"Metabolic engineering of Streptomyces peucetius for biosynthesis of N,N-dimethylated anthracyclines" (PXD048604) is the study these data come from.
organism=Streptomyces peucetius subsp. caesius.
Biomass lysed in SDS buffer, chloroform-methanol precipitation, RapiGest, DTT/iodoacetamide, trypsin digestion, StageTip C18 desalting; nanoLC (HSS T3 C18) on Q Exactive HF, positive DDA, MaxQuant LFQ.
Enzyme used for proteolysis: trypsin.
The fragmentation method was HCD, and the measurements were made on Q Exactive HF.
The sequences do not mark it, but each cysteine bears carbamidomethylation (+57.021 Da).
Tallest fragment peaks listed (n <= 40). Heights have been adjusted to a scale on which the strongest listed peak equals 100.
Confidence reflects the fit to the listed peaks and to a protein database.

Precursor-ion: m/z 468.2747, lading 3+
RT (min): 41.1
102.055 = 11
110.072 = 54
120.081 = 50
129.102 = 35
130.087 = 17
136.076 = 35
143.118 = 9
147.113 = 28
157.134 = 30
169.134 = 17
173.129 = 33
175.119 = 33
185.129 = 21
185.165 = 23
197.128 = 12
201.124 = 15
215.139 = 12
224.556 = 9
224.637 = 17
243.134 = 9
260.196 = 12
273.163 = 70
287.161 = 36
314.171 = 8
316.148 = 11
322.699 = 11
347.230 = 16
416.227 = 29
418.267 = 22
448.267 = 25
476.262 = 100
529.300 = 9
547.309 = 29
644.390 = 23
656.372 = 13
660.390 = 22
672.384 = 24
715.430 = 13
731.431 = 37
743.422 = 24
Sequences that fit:
1. VRGYPVALEASLK (confidence 99%)
Modified residues: none; Theoretical neutral mass: 1401.7980 Da; Error: +3.0 ppm; Share of listed intensity explained: 64%; Cleavages seen: 9 of 12; Source protein: Glutamine--fructose-6-phosphate aminotransferase [isomerizing] (glmS, A0ABY6I5J6); Residues: 474-486; Taxon: Streptomyces peucetius
Annotation:
- 102.055: imm(E)
- 129.102: y1-H2O
- 130.087: y1-NH3
- 136.076: imm(Y)
- 147.113: y1
- 157.134: AL-CO internal
- 169.134: PV-CO internal
- 185.129: AL internal
- 197.128: PV internal
- 201.124: y4-NH3^2+
- 215.139: LE-CO internal
- 243.134: LE internal
- 260.196: y2
- 287.161: b5^2+
- 314.171: ALE internal
- 347.230: y3
- 418.267: y4
- 448.267: a4
- 476.262: b4
- 529.300: y5-H2O
- 547.309: y5
- 644.390: a6
- 660.390: y6
- 672.384: b6
- 715.430: a7
- 731.431: y7
- 743.422: b7